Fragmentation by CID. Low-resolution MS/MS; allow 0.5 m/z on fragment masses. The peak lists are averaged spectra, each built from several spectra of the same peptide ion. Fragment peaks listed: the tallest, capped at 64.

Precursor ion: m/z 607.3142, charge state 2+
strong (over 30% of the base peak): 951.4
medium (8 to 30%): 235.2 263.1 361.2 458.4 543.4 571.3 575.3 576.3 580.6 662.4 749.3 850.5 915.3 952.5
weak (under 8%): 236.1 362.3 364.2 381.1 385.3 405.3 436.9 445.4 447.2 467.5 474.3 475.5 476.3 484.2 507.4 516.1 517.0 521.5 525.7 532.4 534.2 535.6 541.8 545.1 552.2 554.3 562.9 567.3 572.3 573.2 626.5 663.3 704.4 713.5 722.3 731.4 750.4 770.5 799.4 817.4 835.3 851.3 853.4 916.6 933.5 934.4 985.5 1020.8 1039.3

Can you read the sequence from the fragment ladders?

Charge 2+ and m/z 607.3142 put the neutral mass of the precursor at 1212.614 Da.

The y ions, taken from the C-terminus, build up from water plus a proton (19.018):
y2 361.2: +342.2 = a gap that may be R + W (this step gives no order)
y3 474.3: +113.1 = L/I
y4 575.3: +101.0 = T
y5 662.4: +87.1 = S
y6 749.3: +86.9 = S
y7 850.5: +101.2 = T
y8 951.4: +100.9 = T
Delta mass, final y ion to intact peptide (MH+): 262.2 = a gap that may be D + F, or D + M(+15.99), or M + M, or V + Y (this step gives no order)

b series, N-terminal end first, starting from the mass of a proton (1.007):
b2 263.1: +262.1 = a gap that may be D + F, or D + M(+15.99), or M + M, or V + Y (this step gives no order)
b3 364.2: +101.1 = T
b5 552.2: +188.0 = a gap that may be G + M, or S + T (this step gives no order)
b 853.4: +301.2 = a gap that may be D + W (this step gives no order)
From the last b ion up to MH+ less water: 342.2 = a gap that may be R + W (this step gives no order)

The steps fix {262.1}TTSSTL{342.2}, where a mass stands for residues that they leave open. L stands for leucine or isoleucine, which have the same mass.

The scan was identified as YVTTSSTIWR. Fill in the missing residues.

Gap 262.1 -> YV (262.132)
Gap 342.2 -> WR (342.180)
Whole peptide: calculated 1212.614 Da, measured 1212.614.

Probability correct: 99%
Matched peaks: {"a2": 235.2, "b2": 263.1, "y2": 361.2, "y2 13C": 362.3, "b3": 364.2, "b4-H2O": 447.2, "y3": 474.3, "b5-H2O": 534.2, "b5": 552.2, "y4": 575.3, "y5": 662.4, "y5 13C": 663.3, "b7-H2O": 722.3, "y6-H2O": 731.4, "y6": 749.3, "y6 13C": 750.4, "y7": 850.5, "b8": 853.4, "y8-H2O": 933.5, "y8": 951.4, "y8 13C": 952.5}